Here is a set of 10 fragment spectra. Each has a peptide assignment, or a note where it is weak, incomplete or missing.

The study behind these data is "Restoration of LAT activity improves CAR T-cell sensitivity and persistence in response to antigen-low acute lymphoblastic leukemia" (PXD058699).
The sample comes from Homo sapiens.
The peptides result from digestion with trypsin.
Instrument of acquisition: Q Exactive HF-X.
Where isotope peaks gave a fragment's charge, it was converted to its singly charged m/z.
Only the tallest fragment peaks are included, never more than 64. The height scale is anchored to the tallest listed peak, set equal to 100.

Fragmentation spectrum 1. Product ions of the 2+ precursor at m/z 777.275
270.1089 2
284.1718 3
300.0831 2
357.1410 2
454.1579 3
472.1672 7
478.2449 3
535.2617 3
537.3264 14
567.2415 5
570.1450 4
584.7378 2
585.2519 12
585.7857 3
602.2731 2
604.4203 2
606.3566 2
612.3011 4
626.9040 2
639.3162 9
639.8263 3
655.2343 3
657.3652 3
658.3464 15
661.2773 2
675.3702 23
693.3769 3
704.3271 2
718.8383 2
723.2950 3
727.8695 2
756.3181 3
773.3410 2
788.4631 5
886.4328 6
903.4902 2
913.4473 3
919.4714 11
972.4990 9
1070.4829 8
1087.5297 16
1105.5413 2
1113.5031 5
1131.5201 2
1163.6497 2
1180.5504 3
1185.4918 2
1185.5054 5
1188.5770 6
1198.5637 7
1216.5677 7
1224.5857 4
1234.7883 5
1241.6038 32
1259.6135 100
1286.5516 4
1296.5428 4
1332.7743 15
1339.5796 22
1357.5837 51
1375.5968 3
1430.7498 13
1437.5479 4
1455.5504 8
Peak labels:
ion	m/z
y4	537.33
b6-H3PO4	585.25
b5-H3PO4	472.17
y7-H3PO4	886.43
b5	570.15
b11-H3PO4(2+)	655.23
y2	284.17
y6-H3PO4	773.34
b3-H2O	270.11
y5-H3PO4	606.36
b4-H3PO4	357.14
y9-H3PO4(2+)	584.74
y5	704.33
Peptide matches:
* ATDS[+79.9663]DLS[+79.9663]S[+79.9663]PRHK (80%)
* AT[+79.9663]DSDLS[+79.9663]S[+79.9663]PRHK (10%)
Same sequence; the site is what is uncertain.

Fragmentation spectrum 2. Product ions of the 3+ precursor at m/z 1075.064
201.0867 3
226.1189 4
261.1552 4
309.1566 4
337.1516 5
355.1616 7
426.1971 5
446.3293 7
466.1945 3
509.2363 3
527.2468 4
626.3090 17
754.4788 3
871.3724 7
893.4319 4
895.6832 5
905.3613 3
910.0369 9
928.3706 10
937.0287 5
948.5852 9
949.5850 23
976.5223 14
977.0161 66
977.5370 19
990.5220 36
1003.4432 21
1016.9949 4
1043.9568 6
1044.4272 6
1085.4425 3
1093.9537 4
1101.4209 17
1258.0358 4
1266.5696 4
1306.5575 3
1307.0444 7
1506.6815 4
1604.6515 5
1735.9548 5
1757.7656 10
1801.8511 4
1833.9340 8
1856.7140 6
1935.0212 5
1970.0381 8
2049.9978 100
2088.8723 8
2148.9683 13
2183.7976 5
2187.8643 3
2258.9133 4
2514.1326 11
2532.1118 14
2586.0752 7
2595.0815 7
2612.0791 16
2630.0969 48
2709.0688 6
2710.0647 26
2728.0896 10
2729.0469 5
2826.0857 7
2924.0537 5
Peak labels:
ion	m/z
y9	990.52
y5	626.31
y26-H3PO4	2826.09
y25-H3PO4	2729.05
y26	2924.05
y2	261.16
Peptide matches:
* VAEPGAEATS[+79.9663]S[+79.9663]TGEES[+79.9663]GS[+79.9663]EHPPAVPMHNK (10%)
* VAEPGAEAT[+79.9663]S[+79.9663]STGEES[+79.9663]GS[+79.9663]EHPPAVPMHNK (5%)
* VAEPGAEAT[+79.9663]SS[+79.9663]TGEES[+79.9663]GS[+79.9663]EHPPAVPMHNK (5%)
* VAEPGAEATSS[+79.9663]T[+79.9663]GEES[+79.9663]GS[+79.9663]EHPPAVPMHNK (5%)
* another sequence or form (75%)
Same sequence; the site is what is uncertain.

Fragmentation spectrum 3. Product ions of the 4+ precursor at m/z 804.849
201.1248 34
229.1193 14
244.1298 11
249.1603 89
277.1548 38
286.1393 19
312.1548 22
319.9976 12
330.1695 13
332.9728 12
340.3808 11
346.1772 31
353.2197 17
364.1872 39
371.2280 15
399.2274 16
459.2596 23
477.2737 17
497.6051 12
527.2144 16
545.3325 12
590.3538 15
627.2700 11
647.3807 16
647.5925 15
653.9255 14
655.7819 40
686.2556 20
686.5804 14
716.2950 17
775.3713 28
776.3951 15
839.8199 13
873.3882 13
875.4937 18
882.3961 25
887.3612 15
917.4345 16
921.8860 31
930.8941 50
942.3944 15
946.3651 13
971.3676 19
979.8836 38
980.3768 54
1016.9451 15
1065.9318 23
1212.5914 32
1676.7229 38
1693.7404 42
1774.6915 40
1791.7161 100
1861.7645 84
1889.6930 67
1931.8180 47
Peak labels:
ion	m/z
a2	249.16
y16-H3PO4(2+)+i	980.38
y10(2+)	655.78
y14-H2O	1774.69
b3	364.19
b2	277.15
y16-H3PO4(2+)	979.88
y10-H3PO4	1212.59
b3-H2O	346.18
y6	775.37
b4-H2O	459.26
y18-H3PO4(2+)	1065.93
y16(3+)	686.26
internal GID	286.14
b8	875.49
b4	477.27
b6	647.38
internal LGID	399.23
internal SLLG	371.23
b5	590.35
y13(2+)	839.82
y2-NH3	244.13
Peptide matches:
* LYSLLGIDLTAPS[+79.9663]NNSS[+79.9663]PRDS[+79.9663]PC[+57.0215]KENK (70%)
* LYSLLGIDLTAPS[+79.9663]NNS[+79.9663]SPRDS[+79.9663]PC[+57.0215]KENK (5%)
* LYSLLGIDLTAPSNNS[+79.9663]S[+79.9663]PRDS[+79.9663]PC[+57.0215]KENK (5%)
* another sequence or form (20%)
Same sequence; the site is what is uncertain.

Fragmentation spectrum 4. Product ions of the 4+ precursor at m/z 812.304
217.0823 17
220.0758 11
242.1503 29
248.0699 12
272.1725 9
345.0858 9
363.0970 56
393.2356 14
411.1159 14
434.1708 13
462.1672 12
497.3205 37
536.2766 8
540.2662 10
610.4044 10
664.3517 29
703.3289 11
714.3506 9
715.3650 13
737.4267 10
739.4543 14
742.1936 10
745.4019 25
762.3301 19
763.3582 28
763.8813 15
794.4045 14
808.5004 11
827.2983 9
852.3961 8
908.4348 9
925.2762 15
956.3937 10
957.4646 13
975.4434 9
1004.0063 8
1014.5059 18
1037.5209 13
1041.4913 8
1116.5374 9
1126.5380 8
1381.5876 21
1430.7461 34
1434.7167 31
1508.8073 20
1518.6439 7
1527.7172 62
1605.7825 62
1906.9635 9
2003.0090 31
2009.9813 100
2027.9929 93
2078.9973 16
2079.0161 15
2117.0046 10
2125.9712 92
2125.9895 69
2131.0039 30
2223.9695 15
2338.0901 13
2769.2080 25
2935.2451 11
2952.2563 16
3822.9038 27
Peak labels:
ion	m/z
y18-H3PO4	2125.97
y4	497.32
b8-H3PO4	925.28
y6	739.45
y5	610.40
y2	272.17
Peptide matches:
* IS[+79.9663]DSES[+79.9663]EDPPRNQAS[+79.9663]DS[+79.9663]ENEELPKPR (20%)
* IS[+79.9663]DS[+79.9663]ESEDPPRNQAS[+79.9663]DS[+79.9663]ENEELPKPR (20%)
* ISDS[+79.9663]ES[+79.9663]EDPPRNQAS[+79.9663]DS[+79.9663]ENEELPKPR (15%)
* another sequence or form (45%)
Same sequence; the site is what is uncertain.

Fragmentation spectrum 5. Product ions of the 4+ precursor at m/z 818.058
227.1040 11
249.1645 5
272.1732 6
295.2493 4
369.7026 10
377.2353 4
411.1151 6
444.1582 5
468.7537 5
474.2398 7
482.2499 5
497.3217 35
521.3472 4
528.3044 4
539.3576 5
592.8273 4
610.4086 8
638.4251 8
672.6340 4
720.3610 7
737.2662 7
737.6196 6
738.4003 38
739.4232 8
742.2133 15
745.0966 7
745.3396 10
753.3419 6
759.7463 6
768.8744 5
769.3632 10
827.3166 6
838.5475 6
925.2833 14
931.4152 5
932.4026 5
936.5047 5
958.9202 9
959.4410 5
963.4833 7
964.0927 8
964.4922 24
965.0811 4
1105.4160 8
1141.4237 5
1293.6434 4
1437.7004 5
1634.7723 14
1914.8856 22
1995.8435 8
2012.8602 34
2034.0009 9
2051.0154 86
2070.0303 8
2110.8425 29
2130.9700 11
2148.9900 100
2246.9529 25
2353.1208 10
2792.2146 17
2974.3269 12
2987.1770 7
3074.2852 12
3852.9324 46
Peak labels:
ion	m/z
y18-H3PO4	2148.99
y4	497.32
y18	2246.95
b8-H3PO4	925.28
y5	610.41
y2	272.17
y4(2+)	249.16
Peptide matches:
* IS[+79.9663]DSES[+79.9663]EDPPRHQAS[+79.9663]DS[+79.9663]ENEELPKPR (20%)
* IS[+79.9663]DS[+79.9663]ESEDPPRHQAS[+79.9663]DS[+79.9663]ENEELPKPR (20%)
* ISDS[+79.9663]ES[+79.9663]EDPPRHQAS[+79.9663]DS[+79.9663]ENEELPKPR (15%)
* another sequence or form (45%)
Same sequence; the site is what is uncertain.

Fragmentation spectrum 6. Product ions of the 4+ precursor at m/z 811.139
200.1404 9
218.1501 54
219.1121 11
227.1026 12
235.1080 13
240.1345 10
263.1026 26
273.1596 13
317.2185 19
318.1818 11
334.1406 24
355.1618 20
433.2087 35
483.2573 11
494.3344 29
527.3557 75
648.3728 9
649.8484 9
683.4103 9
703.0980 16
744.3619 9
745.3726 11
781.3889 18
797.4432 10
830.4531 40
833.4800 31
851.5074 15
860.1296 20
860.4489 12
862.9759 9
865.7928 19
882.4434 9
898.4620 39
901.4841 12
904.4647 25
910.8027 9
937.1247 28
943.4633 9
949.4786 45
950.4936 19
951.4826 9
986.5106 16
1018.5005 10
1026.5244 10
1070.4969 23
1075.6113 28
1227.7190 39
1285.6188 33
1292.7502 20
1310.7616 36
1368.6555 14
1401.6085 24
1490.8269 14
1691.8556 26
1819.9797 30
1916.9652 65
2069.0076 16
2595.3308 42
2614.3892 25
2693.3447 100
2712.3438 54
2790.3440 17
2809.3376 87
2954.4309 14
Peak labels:
ion	m/z
y25	2809.34
y5	527.36
y2	218.15
y9	949.48
b4	433.21
y25(3+)	937.12
y13	1401.61
internal AFD	334.14
internal PEQ	355.16
y3	317.22
y7	781.39
y9-H3PO4	851.51
internal PEQK	483.26
b3	318.18
y10-H3PO4	1018.50
y2-H2O	200.14
y7-H3PO4	683.41
Peptide matches:
* VAFDPEQKPLHGVLKT[+79.9663]PTSS[+79.9663]PASS[+79.9663]PLVAK (45%)
* VAFDPEQKPLHGVLKT[+79.9663]PTSS[+79.9663]PAS[+79.9663]SPLVAK (20%)
* another sequence or form (35%)
Same sequence; the site is what is uncertain.

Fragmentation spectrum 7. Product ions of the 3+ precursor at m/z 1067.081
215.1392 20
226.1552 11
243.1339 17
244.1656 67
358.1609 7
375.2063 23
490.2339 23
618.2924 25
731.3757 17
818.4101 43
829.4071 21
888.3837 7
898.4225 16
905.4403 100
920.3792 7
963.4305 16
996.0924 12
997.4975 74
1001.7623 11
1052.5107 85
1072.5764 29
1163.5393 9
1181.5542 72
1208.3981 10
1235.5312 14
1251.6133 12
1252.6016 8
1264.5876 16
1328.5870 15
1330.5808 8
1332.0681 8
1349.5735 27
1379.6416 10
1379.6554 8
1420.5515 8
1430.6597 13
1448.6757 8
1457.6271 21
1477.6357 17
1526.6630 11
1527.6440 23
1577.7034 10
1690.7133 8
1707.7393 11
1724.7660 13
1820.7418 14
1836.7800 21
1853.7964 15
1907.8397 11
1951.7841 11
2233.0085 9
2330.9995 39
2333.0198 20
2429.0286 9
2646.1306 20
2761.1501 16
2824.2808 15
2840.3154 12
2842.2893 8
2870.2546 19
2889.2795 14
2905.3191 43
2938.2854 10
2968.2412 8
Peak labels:
ion	m/z
y8	905.44
y9	1052.51
b9-H3PO4	997.50
y10	1181.55
y2	244.17
y7	818.41
b12-H3PO4	1349.57
y5	618.29
y4	490.23
y3	375.21
b7	829.41
y12	1457.63
a2	215.14
y6	731.38
b13-H3PO4	1477.64
b2	243.13
b8-H3PO4	898.42
y11-CH4SO	1264.59
y11	1328.59
b11-H3PO4	1235.53
y13-H3PO4	1526.66
y2-H2O	226.16
y10-H2O	1163.54
b3	358.16
Peptide matches:
* LEDSEVRS[+79.9663]VAS[+79.9663]NQS[+79.9663]EM[+15.9949]EFSSLQDMPK (90%)
* LEDS[+79.9663]EVRSVAS[+79.9663]NQS[+79.9663]EM[+15.9949]EFSSLQDMPK (10%)
Same sequence; the site is what is uncertain.
Intensity explained: 58%
Backbone bonds with an ion: 14 of 25

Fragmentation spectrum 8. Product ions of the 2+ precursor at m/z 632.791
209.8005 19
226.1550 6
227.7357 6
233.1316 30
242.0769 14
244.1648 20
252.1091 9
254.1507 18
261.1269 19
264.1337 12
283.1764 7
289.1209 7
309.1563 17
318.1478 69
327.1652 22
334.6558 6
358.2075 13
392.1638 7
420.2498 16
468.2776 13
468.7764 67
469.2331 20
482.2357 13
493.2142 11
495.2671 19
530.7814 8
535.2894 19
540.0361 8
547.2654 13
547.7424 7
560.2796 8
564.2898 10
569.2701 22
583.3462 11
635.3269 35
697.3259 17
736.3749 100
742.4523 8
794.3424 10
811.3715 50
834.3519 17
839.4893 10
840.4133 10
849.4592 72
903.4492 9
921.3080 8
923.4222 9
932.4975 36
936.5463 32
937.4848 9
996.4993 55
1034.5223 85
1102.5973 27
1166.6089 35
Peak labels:
ion	m/z
y7-H3PO4	736.37
y8-H3PO4	849.46
b3	318.15
y9-H3PO4	996.50
y6-H3PO4	635.33
y2	244.16
y4	495.27
b3-CH4SO	254.15
y7	834.35
b5-CH4SO	468.28
y3	358.21
y5-H3PO4	564.29
y9(2+)	547.74
y2-H2O	226.16
Peptide matches:
* GIM[+15.9949]ITAS[+79.9663]HNPK (90%)
* GIM[+15.9949]IT[+79.9663]ASHNPK (10%)
Same sequence; the site is what is uncertain.
Intensity explained: 38%
Backbone bonds with an ion: 6 of 10

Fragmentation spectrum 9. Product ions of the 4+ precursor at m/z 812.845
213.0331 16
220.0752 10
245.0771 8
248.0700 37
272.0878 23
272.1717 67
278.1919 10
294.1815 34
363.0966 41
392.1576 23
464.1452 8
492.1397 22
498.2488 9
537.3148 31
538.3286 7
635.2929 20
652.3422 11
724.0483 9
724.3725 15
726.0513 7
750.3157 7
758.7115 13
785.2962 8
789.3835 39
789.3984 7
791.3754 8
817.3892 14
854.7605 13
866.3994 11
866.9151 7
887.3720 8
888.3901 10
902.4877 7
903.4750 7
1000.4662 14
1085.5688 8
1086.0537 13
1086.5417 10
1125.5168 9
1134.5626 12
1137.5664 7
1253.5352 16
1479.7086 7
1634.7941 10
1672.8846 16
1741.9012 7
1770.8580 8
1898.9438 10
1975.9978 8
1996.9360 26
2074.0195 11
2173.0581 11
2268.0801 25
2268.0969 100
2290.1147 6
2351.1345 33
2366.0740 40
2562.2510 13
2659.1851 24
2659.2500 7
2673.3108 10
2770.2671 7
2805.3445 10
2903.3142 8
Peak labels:
ion	m/z
y20-H3PO4	2268.10
y2	272.17
b3	363.10
y20	2366.07
b2	248.07
y5-H3PO4	537.31
internal PLT[+79.9663]	392.16
b4	492.14
y5	635.29
y15-H3PO4	1672.88
y8	1000.47
y20-H3PO4(2+)	1134.56
y6-H3PO4	652.34
a2	220.08
y25-H3PO4	2903.31
internal DE	245.08
y7	887.37
y15	1770.86
a4	464.15
y8-H3PO4	902.49
y6	750.32
y23-H3PO4	2659.25
y7-H3PO4	789.40
Peptide matches:
* SC[+57.0215]DEPLT[+79.9663]PPPHS[+79.9663]PTSMLQLIHDPVS[+79.9663]PR (85%)
* another sequence or form (15%)
Intensity explained: 49%
Backbone bonds with an ion: 10 of 26

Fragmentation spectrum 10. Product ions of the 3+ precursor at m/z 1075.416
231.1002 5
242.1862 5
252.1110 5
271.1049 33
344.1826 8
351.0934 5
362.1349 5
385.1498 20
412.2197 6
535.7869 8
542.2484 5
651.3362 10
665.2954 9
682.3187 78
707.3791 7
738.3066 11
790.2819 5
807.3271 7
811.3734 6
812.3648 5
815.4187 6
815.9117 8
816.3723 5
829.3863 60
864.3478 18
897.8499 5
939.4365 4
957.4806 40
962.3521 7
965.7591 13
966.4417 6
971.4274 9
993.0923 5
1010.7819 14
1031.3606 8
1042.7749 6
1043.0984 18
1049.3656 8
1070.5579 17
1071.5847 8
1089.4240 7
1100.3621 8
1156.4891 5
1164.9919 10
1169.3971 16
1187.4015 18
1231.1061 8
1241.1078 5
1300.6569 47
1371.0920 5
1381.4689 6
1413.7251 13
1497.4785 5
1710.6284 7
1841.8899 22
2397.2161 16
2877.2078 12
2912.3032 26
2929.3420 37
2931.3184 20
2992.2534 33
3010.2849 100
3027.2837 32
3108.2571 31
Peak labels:
ion	m/z
y6	682.32
y7	829.39
y11	1300.66
y8	957.48
y2	271.10
y16	1841.89
y3	385.15
b8-H3PO4	864.35
y9	1070.56
y12	1413.73
b6	738.31
y6-NH3	665.30
b9-H2O	1031.36
internal EIT	344.18
b9	1049.37
y9(2+)	535.79
b7-H3PO4	807.33
y12(2+)	707.38
y14(2+)	815.42
y7-H2O	811.37
internal PSIN	412.22
parent-H3PO4(3+)	1042.77
b3-H2O	362.13
internal NH	252.11
b13-H3PO4	1497.48
internal PDSEI	542.25
y7-NH3	812.36
internal LK	242.19
internal TE	231.10
Peptide matches:
* DTYSDRS[+79.9663]GSS[+79.9663]S[+79.9663]PDSEITELKFPSINHD (60%)
* DTYSDRS[+79.9663]GS[+79.9663]SS[+79.9663]PDSEITELKFPSINHD (20%)
* another sequence or form (20%)
Same sequence; the site is what is uncertain.